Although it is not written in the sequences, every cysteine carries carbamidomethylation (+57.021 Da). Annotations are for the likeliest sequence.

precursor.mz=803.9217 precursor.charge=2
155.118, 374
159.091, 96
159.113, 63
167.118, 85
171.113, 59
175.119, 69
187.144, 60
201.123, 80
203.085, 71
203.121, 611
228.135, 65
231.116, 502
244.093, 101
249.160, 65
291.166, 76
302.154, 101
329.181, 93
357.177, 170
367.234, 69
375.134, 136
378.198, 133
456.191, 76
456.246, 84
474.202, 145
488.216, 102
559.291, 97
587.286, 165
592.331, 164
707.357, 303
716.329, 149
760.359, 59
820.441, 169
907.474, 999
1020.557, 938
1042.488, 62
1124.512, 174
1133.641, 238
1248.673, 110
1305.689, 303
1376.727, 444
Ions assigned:
- y3, 291.166
- y4, 378.198
- y5, 592.331
- y6, 707.357
- y7, 820.441
- y8, 907.474
- y9, 1020.557
- y10, 1133.641
- y11, 1248.673
- y12, 1305.689
- y13, 1376.727
- b2, 231.116
- b3, 302.154
- b5, 474.202
- b6, 587.286
- b5-18, 456.191
- a2, 203.121
- a6, 559.291
- int IS, 201.123
- int MA, 203.085
- int AGD, 244.093
- int AGDI, 357.177
- int MAGD, 375.134
Ranked matches:
1) VMAGDIISIDK[+86.0368]SSGK (confidence 90%)
Formula: C68H119N17O25S; Precursor error: +0.3 ppm; Matched intensity: 78%; Bond coverage: 11 of 14; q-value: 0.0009; Measured neutral mass: 1605.829 Da; Stretches of unproven order: V1-M2, S13-K15

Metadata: Conditions of this sample: organism: Botrytis cinerea; strain: B05.10; material: mycelium; genotype: wild type; medium: YEPD; extract: anti-lactyllysine enriched tryptic peptides. Protease used: trypsin. Fragmentation was carried out by HCD, with Q Exactive HF as the instrument.